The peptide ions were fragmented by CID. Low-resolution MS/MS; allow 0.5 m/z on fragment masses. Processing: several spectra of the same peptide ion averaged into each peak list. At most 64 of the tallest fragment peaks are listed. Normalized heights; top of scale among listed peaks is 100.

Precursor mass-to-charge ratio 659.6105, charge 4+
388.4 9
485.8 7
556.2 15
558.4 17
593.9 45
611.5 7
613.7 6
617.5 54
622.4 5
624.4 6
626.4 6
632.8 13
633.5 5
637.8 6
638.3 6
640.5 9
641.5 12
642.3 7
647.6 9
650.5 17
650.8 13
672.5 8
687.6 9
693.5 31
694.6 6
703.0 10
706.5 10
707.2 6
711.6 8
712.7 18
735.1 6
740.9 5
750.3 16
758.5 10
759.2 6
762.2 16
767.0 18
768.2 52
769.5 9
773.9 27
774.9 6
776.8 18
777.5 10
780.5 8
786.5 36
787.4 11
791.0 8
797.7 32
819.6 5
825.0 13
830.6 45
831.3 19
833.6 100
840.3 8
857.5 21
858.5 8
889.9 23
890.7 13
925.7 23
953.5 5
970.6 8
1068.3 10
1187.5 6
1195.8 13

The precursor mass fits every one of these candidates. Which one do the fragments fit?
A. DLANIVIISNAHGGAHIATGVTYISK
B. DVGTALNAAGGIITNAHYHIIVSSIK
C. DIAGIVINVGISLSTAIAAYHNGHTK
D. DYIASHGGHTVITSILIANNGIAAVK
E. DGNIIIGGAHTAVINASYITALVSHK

The answer is D. A count of matched b and y ions gives 7 for A, 5 for B, 5 for C, 26 for D and 5 for E.

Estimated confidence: very high, 99%
Peaks accounted for: 388.4 -> y(4); 485.8 -> y(10)^2; 556.2 -> b(16)^3; 558.4 -> y(6); 593.9 -> b(17)^3; 617.5 -> b(18)^3; 626.4 -> b(12)^2; 633.5 -> y(13)-H2O^2; 650.8 -> y(20)^3; 672.5 -> y(7); 711.6 -> b(14)-H2O^2; 712.7 -> b(21)^3; 750.3 -> b(22)^3; 769.5 -> y(8)-NH3; 773.9 -> b(23)^3; 776.8 -> b(15)^2; 786.5 -> y(8); 787.4 -> y(8) M+1; 797.7 -> b(24)^3; 830.6 -> b(25)^3; 833.6 -> b(16)^2; 857.5 -> y(9); 858.5 -> y(9) M+1; 889.9 -> b(17)^2; 925.7 -> b(18)^2; 953.5 -> y(10)-NH3; 970.6 -> y(10); 1068.3 -> b(21)^2; 1195.8 -> b(24)^2